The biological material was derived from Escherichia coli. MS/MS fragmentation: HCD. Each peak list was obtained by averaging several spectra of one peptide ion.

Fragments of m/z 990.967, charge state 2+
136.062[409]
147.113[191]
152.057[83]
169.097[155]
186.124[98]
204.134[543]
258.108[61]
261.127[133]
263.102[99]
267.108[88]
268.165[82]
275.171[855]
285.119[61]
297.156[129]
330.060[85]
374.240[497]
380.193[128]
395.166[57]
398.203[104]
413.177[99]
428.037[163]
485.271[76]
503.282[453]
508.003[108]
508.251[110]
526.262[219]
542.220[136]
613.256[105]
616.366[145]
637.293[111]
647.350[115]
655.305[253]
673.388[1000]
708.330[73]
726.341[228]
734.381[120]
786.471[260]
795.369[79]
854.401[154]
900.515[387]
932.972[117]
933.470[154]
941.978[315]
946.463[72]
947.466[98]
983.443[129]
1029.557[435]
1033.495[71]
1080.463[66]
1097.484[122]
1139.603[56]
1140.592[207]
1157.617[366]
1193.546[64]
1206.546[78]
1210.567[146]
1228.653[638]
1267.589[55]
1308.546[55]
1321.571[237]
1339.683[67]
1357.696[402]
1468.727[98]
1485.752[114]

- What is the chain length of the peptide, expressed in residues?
  Its length is 19 residues.

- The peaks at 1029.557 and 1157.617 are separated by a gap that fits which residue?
  The spacing comes out at 128.060. That corresponds to glutamine (Q), residue mass 128.059.

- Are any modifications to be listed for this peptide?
  Yes, report phosphorylation on S4.

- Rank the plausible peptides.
  IGGS[Phospho]TQEAQENIGLEVAGK
Assignment confidence: probable, 85%
Close rivals: IGGST[Phospho]QEAQENIGLEVAGK (outside chance, 10%)
These differ only in where the modification sits.

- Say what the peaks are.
  147.11: y1
186.12: y2-18
204.13: y2
258.11: internal QE
275.17: y3
297.16: b4-98
374.24: y4
398.20: b5-98
485.27: y5-18
503.28: y5
526.26: b6-98
616.37: y6
655.31: b7-98
673.39: y7
726.34: b8-98
734.38: y14-18^2+
786.47: y8
854.40: b9-98
900.52: y9
941.98: precursor-98^2+
983.44: b10-98
1029.56: y10
1097.48: b11-98
1139.60: y11-18
1140.59: y11-17
1157.62: y11
1210.57: b12-98
1228.65: y12
1267.59: b13-98
1308.55: b12
1339.68: y13-18
1357.70: y13
1468.73: y14-17
1485.75: y14

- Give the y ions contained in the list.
  y1, y2, y3, y4, y5, y6, y7, y8, y9, y10, y11, y12, y13 and y14.

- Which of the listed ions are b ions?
  b12.

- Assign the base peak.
  Ion: y7. m/z: 673.388. Corresponds to the last 7 residues (GLEVAGK), charge 1+.

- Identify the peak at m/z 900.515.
  That peak, m/z 900.515, is y9: the last 9 residues (NIGLEVAGK), charge 1+.